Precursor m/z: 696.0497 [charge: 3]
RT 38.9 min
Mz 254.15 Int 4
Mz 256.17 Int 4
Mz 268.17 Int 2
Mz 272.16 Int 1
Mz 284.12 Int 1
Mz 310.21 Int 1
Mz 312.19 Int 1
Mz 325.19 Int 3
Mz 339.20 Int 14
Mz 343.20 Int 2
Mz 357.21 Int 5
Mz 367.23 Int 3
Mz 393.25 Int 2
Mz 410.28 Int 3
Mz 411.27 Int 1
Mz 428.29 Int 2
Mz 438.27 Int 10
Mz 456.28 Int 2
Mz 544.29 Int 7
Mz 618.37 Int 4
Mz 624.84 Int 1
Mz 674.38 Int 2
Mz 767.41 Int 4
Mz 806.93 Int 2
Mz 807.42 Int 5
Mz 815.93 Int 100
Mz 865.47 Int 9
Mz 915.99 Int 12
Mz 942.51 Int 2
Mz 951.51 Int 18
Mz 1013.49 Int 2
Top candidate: ALATVPGEVMGTLLDVTSRR (confidence 90%)
Mods: none
Molecular formula: C89H156N26O29S
Precursor mass error: +1.0 ppm
Intensity explained: 88%
Cleavages seen: 8 of 19
Source protein: histidine kinase (MXAN_0612, Q1DEP3)
Residues: 140-159
Order not fixed by the main ion series: A1-L2, G7-E8, M10-D15, V16-R20
What each peak is: y5 at 618.37, y11^2+ at 624.84, y12^2+ +V at 674.38, y14^2+ +GE at 767.41, y15^2+ +P at 815.93, y16^2+ +V at 865.47, y17^2+ +T at 915.99, y18^2+ +A at 951.51, b3 +ALA at 256.17, b4 +T at 357.21, b5 +V at 456.28, y15-H2O^2+ at 806.93, y15-NH3^2+ at 807.42, y18-H2O^2+ at 942.51, b4-H2O at 339.20, b5-H2O at 438.27, a5 at 428.29, int(VPG) at 254.15, int(ATV) at 272.16, int(PGE) at 284.12

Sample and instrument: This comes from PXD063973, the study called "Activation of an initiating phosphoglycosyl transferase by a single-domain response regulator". Taxonomy: Myxococcus xanthus DK 1622. Recorded for this sample: strain: DK1622 background; material: cells. Proteins were subjected to digestion with trypsin. Instrument = Orbitrap Exploris 480; fragmentation = HCD.